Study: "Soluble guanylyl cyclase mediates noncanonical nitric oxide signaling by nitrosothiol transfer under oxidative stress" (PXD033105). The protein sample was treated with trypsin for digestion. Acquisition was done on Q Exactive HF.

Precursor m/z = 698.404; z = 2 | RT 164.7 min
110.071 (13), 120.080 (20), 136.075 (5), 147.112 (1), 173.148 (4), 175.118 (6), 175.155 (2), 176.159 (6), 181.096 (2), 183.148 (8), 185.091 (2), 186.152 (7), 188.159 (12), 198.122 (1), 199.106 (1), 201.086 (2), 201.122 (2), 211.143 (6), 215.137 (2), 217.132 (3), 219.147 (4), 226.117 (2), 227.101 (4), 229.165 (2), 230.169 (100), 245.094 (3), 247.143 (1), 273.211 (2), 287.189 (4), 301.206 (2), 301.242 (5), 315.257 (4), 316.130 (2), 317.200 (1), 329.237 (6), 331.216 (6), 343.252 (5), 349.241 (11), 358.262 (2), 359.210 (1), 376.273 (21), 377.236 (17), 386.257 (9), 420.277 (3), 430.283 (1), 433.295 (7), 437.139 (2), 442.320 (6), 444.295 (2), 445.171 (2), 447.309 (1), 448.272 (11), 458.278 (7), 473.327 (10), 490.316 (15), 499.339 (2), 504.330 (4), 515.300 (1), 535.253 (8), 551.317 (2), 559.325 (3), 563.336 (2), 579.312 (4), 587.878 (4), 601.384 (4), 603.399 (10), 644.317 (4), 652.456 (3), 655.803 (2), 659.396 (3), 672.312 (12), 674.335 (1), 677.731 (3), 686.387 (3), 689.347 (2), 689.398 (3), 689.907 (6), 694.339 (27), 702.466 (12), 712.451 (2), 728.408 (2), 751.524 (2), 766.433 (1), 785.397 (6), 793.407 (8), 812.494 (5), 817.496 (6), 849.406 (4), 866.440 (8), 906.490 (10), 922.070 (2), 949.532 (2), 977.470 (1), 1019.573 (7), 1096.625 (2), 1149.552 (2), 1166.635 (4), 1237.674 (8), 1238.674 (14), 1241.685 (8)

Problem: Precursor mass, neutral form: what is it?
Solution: Take the m/z, subtract 1.00728, multiply what remains by 2, and you get 1394.793 Da.

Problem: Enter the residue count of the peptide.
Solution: Peptide length = 9 residues.

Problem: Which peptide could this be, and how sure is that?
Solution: [TMT6plex]-FAMDVIGGK[TMT6plex]
Confidence in the match: very strong
Close rivals: -

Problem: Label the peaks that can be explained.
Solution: 120.080: immonium F; 230.169: tag ion; 349.241: a(1); 358.262: y(1)-H2O; 376.273: y(1); 377.236: b(1); 420.277: a(2); 433.295: y(2); 448.272: b(2); 490.316: y(3); 551.317: a(3); 579.312: b(3); 603.399: y(4); 689.398: prec-H2O++; 694.339: b(4); 702.466: y(5); 793.407: b(5); 817.496: y(6); 906.490: b(6); 1019.573: y(8)

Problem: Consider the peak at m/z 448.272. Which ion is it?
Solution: m/z 448.272 is due to b(2), that is, the first 2 residues (FA), charge 1+.